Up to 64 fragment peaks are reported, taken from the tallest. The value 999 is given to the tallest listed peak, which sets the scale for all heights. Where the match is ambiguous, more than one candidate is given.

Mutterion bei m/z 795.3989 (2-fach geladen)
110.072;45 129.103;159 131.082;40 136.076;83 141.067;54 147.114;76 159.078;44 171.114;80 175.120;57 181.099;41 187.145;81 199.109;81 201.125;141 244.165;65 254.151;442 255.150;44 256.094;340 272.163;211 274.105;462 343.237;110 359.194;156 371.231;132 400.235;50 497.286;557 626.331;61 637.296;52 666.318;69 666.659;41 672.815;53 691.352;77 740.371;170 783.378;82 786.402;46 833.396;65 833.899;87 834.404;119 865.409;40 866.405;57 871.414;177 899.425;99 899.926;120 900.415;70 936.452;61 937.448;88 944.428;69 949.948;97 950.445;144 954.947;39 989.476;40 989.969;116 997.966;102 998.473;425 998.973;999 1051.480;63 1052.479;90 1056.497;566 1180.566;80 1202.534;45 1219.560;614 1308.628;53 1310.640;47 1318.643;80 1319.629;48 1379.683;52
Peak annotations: y1 at 175.120, y4 at 400.235, y5 at 497.286, y6 at 626.331, y7 at 740.371, y8 at 871.414, y10 at 1056.497, y11 at 1219.560, y12 at 1318.643, b2 at 159.078, b3 at 272.163, b4 at 371.231, y11-NH3 at 1202.534, b2-H2O at 141.067, b3-H2O at 254.151, b8-NH3 at 833.396, a2 at 131.082, a3 at 244.165, a4 at 343.237, immonium Y at 136.076
Proposed peptide: ASLVYGQMNEPPGAR
ID confidence: 0.99
Alternatives: none
PTMs: none | Formula: C68H108N20O22S | Theoretical neutral mass: 1588.7668 Da | Precursor error: +10.4 ppm | Share of listed intensity explained: 40% | Bonds covered: 10 of 14 | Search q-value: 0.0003 | Neutral mass: 1588.783 Da | Order not shown by the fragments: A1-S2, G6-Q7, P12-A14

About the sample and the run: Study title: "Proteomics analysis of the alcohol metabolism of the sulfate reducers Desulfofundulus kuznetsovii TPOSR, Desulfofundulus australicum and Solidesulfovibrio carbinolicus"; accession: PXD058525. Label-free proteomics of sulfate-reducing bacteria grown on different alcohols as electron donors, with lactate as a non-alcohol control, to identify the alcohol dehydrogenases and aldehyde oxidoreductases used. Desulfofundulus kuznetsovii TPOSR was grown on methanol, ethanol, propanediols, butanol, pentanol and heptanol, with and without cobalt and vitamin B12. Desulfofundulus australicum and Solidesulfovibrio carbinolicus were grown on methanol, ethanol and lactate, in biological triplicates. Recorded for this sample: material: cells; genotype: wild type; treatment: electron donor: methanol; dose: 20 mM; medium: sulfate basal medium with cobalt and vitamin B12; time: mid-exponential phase. Cleavage enzyme: trypsin. Instrument used: Orbitrap Exploris 480. Fragmentation used: HCD.